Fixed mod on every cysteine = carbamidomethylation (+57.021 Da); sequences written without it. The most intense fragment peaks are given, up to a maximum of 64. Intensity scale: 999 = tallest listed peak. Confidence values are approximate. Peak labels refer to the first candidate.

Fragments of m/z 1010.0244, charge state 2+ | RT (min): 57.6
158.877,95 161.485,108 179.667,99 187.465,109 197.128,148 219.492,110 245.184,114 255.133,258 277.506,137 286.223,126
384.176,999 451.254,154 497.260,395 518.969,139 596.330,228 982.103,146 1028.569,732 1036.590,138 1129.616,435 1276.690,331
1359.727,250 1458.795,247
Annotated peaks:
255.133  b2
384.176  b3
497.260  b4
596.330  b5
1028.569  y9
1129.616  y10
1276.690  y11
1359.727  y12-CH4SO
1458.795  y13-CH4SO
Sequence: (+26.02)-IDEIVM(+15.99)FTPLTVENISR (0.40)

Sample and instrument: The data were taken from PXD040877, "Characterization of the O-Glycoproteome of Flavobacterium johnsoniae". Sample source (organism): Flavobacterium johnsoniae UW101. Conditions of this sample: strain: UW101; extract: SDS-PAGE gel bands, trypsin digest. The digesting enzyme was trypsin. The mass spectrometer used for acquisition was Orbitrap Fusion Lumos.